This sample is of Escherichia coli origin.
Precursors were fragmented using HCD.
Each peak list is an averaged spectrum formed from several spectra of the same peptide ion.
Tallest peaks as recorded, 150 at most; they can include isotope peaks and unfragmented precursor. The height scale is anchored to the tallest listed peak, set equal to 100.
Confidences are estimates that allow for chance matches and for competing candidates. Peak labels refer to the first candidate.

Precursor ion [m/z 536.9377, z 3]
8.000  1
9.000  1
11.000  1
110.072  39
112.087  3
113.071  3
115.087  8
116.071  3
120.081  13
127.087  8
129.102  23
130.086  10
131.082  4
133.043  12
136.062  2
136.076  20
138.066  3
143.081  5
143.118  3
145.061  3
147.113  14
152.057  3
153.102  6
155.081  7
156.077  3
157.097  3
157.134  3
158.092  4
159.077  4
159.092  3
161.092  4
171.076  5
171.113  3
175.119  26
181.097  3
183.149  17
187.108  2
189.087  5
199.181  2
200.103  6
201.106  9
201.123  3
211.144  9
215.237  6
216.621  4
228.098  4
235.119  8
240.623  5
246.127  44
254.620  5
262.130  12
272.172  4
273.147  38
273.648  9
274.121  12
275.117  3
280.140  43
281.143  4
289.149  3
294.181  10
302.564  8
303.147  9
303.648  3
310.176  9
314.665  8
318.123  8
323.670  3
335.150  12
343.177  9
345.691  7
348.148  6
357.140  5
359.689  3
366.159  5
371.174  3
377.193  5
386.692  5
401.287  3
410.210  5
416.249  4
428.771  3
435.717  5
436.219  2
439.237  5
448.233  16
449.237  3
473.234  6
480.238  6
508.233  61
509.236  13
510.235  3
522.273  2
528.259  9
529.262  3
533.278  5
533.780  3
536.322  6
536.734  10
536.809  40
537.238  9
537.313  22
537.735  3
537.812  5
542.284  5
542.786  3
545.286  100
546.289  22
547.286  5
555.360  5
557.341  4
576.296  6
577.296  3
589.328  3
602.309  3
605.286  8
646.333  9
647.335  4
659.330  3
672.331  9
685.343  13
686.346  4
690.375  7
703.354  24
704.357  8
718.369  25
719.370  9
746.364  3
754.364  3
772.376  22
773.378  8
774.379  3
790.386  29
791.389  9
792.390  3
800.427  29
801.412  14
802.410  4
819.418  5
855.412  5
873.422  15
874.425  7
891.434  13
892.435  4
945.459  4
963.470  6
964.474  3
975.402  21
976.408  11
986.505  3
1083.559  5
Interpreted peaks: y1 +R 175.119; y2 +C(+57.02) 335.150; y3 +L 448.233; y4 +P 545.286; y4++ 273.147; y5 +T 646.333; y5++ 323.670; y6 +G 703.354; y7 +S 790.386; y8 +T 891.434; b2 +AA 143.081; b3 +H 280.140; b4 +P 377.193; b5 +M 508.233; b5++ 254.620; b6 +P 605.286; b6++ 303.147; b7 +L 718.369; b7++ 359.689; b8 +T 819.418; b8++ 410.210; b10 +SG 963.470; y1-NH3 158.092; y2-NH3 318.123; y4-NH3 528.259; y5-H2O++ 314.665; y6-H2O 685.343; y6-H2O++ 343.177; y7-H2O 772.376; y7-H2O++ 386.692; y8-H2O 873.422; y9-H2O 986.505; y10-H2O 1083.559; y10-H2O++ 542.284; b3-H2O 262.130; b8-H2O 801.412; b10-H2O 945.459; b10-H2O++ 473.234; a2 115.087; a5 480.238; a6 577.296; a7 690.375; int(GT-CO) 131.082; int(SG) 145.061; int(GT) 159.077; int(TS-CO) 161.092; int(TS-H2O) 171.076; int(PL-CO) 183.149; int(TS) 189.087; int(PL) 211.144; int(HP) 235.119; int(LC(+57.02)-CO) 246.127; int(LC(+57.02)) 274.121; int(HPM) 366.159; int(PLC(+57.02)) 371.174; int(PMPL) 439.237; immonium H 110.072; immonium R-NH3 112.087; immonium C(cam) 133.043; y4++ isotope 273.648; b3 isotope 281.143; b6++ isotope 303.648; y3 isotope 449.237; b5 isotope 509.236; b5 2nd isotope 510.235; y4-NH3 isotope 529.262; y10-H2O++ isotope 542.786; y4 isotope 546.289; y4 2nd isotope 547.286; y5 isotope 647.335; y6-H2O isotope 686.346; y6 isotope 704.357; b7 isotope 719.370; y7-H2O isotope 773.378; y7-H2O 2nd isotope 774.379; y7 isotope 791.389; y7 2nd isotope 792.390; b8-H2O isotope 802.410; y8-H2O isotope 874.425; y8 isotope 892.435; b10 isotope 964.474
Plausible peptides:
1. AAHPMPLTSGTPLC(+57.02)R (0.99)
Modifications: carbamidomethylation on C14 | Calculated mass: 1607.7912 Da | Share of listed intensity explained: 67% | Residues whose order the peaks leave open: none